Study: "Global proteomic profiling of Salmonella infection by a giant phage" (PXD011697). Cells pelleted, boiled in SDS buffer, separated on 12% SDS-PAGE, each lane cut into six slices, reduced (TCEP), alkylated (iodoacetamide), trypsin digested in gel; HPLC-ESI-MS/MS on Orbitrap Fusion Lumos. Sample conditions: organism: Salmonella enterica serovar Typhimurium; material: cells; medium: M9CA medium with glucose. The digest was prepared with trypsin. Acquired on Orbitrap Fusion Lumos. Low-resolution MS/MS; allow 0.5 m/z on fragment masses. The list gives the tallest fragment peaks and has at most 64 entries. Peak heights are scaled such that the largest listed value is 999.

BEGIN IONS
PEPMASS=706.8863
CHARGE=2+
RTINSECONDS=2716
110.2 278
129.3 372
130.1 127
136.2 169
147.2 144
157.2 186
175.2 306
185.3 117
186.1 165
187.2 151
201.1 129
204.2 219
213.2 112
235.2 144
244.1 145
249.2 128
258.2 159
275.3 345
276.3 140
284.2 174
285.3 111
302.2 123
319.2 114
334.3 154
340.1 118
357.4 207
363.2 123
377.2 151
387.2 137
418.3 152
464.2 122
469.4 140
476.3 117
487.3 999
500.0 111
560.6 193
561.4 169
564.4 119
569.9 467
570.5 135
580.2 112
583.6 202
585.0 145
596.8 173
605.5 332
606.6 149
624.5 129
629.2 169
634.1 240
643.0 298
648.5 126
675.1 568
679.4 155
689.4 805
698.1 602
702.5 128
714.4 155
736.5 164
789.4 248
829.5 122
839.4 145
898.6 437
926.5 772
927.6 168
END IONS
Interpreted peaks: 147.2 [y1]; 204.2 [y2]; 275.3 [y3]; 487.3 [y5]; 258.2 [b2]; 476.3 [b4]; 702.5 [b6]; 789.4 [b7]; 926.5 [b8]; 569.9 [b10^2]; 605.5 [b11^2]; 186.1 [y2-H2O]; 387.2 [b3-H2O]; 377.2 [a3]; 129.3 [a1 or y1-H2O]; 469.4 [y9^2 or y5-H2O]; 698.1 [p-H2O^2]; 110.2 [immonium H]; 927.6 [b8 iso1]
Best hit: RTFAIISHPDAGK
Probability correct: 99%
Molecular formula: C63H101N19O18; Calculated mass: 1411.7572 Da; Error: +0.6 ppm; Matched intensity: 42%; Cleavages seen: 8 of 12; Stretches of unproven order: R1-T2, F3-A4, P9-D10